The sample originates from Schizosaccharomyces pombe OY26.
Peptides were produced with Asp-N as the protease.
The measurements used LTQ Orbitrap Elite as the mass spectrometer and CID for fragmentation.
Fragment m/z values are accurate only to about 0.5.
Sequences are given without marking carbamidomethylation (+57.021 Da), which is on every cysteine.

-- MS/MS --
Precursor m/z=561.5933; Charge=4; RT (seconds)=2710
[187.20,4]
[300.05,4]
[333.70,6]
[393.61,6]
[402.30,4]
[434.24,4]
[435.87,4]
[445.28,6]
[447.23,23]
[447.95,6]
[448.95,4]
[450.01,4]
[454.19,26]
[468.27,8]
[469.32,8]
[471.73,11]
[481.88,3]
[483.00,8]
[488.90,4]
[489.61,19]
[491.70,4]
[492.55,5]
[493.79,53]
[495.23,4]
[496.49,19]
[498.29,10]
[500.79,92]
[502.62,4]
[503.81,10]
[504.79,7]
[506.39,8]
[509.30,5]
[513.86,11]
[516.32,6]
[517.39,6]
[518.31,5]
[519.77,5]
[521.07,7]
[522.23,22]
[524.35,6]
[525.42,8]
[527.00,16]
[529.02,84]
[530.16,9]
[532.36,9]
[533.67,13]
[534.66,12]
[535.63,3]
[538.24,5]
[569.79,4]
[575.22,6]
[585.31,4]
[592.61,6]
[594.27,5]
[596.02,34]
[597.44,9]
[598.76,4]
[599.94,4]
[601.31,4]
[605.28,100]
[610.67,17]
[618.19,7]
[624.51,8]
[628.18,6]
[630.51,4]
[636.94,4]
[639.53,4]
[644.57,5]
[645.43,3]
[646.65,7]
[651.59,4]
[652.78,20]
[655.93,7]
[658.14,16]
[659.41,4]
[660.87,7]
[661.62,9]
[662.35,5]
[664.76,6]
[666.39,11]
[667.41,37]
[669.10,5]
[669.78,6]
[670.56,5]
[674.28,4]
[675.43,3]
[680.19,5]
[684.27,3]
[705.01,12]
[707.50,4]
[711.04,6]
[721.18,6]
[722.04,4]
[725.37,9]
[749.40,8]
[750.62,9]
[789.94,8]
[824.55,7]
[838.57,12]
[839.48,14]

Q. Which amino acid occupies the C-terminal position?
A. Leucine or isoleucine, i.e. L/I.

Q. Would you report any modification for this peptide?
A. None to report.

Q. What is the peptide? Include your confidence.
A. VRGPKKHLKRVAAPHHWLL
Certainty: confident, 98%

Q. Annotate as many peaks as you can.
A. 513.86 -> b9-H2O²⁺ or b14³⁺; 522.23 -> y9²⁺; 527.00 -> y13³⁺; 605.28 -> b16³⁺; 666.39 -> b6; 667.41 -> b17³⁺; 789.94 -> y13²⁺; 838.57 -> b15²⁺

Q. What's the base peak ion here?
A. Ion b16³⁺ is the peak at m/z 605.28: the first 16 residues (VRGPKKHLKRVAAPHH), charge 3+.

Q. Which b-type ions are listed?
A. b6, b15, b16 and b17.

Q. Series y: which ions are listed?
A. y9 and y13.

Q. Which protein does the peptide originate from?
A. Small ribosomal subunit protein eS4B (rps402, Q9USW5), residues 2 to 20 (not unique: other genes encoding it, 2).